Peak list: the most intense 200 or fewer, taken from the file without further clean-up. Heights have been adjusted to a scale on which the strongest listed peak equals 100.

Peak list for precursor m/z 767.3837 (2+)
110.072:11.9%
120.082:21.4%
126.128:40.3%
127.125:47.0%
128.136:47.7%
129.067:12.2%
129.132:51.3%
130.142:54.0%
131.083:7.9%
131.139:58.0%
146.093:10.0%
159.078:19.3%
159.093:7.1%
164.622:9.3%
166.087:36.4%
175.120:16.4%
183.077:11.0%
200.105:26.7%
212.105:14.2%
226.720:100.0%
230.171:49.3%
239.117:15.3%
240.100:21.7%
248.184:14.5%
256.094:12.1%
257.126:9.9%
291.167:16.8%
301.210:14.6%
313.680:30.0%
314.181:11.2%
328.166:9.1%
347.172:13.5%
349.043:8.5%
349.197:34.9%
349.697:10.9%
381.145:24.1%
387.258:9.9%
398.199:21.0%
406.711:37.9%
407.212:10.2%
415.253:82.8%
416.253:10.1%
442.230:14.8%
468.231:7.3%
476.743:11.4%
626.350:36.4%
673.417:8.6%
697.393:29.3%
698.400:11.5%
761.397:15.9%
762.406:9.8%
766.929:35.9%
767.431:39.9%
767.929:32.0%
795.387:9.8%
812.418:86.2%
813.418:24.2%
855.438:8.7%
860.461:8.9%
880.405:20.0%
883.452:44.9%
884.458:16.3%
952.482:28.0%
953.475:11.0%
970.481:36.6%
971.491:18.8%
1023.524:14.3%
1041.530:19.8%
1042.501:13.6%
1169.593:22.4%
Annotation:
166.087,y1
301.210,b1
415.253,b2
626.350,b4
697.393,b5
812.418,b6
883.452,b7
970.481,b8
1041.530,b9
1169.593,b10
347.172,y3-H2O
795.387,b6-NH3
952.482,b8-H2O
1023.524,b9-H2O
387.258,a2
131.083,int(AS-CO)
159.078,int(AS)
200.105,int(AQ)
212.105,int(NP)
257.126,int(QQ)
328.166,int(AQQ)
120.082,Imm-F
230.171,tag ion
126.128,reporter
127.125,reporter
128.136,reporter
129.132,reporter
130.142,reporter
131.139,reporter
416.253,b2 iso1
698.400,b5 iso1
813.418,b6 iso1
884.458,b7 iso1
953.475,b8-H2O iso1
971.491,b8 iso1
Proposed peptide: [+229.1629]-ANPNADASAQQAF
Confidence: almost certain, 99%
Modified residues: a TMT 6/10/11-plex tag on the N-terminus | Chemical formula: C62[13C]4H101N18[15N]O23 | Calculated monoisotopic mass: 1532.7422 Da | Precursor mass error: +6.9 ppm | Cleavages seen: 10 of 12 | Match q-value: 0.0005 | Neutral mass: 1532.753 Da

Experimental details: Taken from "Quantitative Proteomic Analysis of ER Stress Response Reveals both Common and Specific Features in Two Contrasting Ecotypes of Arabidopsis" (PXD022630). Organism: Arabidopsis thaliana. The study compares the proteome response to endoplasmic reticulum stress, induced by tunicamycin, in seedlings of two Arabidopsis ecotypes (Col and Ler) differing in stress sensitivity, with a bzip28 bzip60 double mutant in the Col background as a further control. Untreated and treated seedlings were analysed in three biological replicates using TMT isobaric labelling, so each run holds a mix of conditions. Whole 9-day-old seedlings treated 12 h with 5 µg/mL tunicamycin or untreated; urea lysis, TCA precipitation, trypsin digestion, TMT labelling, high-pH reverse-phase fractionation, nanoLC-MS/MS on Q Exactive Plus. Recorded for this sample: material: whole seedlings. The sample was digested using trypsin. Precursors were fragmented using HCD.